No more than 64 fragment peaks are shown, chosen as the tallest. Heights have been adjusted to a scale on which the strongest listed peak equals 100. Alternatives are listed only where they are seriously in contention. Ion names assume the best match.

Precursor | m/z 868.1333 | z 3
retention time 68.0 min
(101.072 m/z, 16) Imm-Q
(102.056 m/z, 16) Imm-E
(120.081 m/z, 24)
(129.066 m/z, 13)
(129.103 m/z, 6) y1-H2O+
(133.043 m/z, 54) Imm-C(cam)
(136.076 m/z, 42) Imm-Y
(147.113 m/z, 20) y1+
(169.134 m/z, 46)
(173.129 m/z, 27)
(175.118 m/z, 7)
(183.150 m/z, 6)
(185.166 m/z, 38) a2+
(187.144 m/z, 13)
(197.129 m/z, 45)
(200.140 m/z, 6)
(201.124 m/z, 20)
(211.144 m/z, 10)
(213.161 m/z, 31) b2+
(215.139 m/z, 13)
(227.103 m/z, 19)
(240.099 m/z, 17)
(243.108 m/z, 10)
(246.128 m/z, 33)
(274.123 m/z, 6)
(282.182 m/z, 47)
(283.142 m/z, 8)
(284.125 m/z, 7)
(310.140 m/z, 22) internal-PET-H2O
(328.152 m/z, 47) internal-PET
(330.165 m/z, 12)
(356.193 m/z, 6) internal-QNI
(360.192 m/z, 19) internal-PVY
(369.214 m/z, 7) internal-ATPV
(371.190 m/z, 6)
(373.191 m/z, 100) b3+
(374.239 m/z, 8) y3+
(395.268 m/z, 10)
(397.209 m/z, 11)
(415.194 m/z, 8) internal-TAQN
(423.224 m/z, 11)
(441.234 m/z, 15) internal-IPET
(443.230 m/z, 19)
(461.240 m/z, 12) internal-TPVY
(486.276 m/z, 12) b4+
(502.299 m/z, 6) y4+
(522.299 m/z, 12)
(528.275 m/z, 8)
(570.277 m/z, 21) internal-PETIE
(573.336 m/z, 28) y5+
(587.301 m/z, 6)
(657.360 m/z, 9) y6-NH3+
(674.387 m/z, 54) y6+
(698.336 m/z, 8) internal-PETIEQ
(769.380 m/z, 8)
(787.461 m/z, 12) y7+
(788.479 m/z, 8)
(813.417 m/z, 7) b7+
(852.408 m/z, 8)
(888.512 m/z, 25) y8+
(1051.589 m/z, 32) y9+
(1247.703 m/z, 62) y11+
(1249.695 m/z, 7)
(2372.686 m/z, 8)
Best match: LVC[Carbamidomethyl]IPETIEQATPVYTITAQNIK
Confidence in the match: 0.99
Modified residues: carbamidomethylation on C3 | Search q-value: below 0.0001 | Neutral mass: 2601.378 Da | Stretches of unproven order: L1-V2, P5-T7, I8-T12, P13-V14, N21-I22

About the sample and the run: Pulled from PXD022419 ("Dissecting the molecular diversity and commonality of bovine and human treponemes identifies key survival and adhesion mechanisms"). Sample conditions: material: cell pellet. Protease for the digest: trypsin. Instrument used: Q Exactive.